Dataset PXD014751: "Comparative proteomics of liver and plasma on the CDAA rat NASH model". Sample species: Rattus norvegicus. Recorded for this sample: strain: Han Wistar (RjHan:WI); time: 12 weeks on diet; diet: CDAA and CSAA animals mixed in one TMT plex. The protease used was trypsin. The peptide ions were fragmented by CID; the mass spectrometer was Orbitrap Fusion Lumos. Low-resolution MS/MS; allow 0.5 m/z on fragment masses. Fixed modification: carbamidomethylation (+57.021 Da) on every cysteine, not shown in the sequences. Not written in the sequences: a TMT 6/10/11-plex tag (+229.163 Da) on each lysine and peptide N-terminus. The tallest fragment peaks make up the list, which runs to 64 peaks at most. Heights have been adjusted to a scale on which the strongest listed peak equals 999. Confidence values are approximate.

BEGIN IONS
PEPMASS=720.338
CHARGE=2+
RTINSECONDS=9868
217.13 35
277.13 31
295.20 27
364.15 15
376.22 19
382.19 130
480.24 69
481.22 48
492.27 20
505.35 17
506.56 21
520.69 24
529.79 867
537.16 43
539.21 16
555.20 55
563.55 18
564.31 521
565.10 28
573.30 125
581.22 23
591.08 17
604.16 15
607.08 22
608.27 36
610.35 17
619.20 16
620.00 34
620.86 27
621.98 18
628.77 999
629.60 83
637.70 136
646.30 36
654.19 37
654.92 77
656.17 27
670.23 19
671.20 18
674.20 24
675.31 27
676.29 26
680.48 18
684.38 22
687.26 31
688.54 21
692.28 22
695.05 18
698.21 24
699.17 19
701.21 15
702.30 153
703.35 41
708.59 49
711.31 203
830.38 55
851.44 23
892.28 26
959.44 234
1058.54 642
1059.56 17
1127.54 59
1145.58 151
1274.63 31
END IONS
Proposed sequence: QLDDEEVSEF (prob. 99%)
PTMs: only the fixed ones | Calculated monoisotopic mass: 1438.6667 Da | Explained intensity: 29% | Backbone bonds with an ion: 5 of 9 | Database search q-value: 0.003 | Specificity: one end was not made by the enzyme | Order not shown by the fragments: Q1-E5
Labelled peaks: 277.13 (y2-H2O), 295.20 (y2), 382.19 (y3), 481.22 (y4), 684.38 (b4-NH3), 711.31 (prec-H2O++), 830.38 (b5), 959.44 (b6), 1058.54 (b7), 1059.56 (b7 isotope), 1127.54 (b8-H2O), 1145.58 (b8), 1274.63 (b9)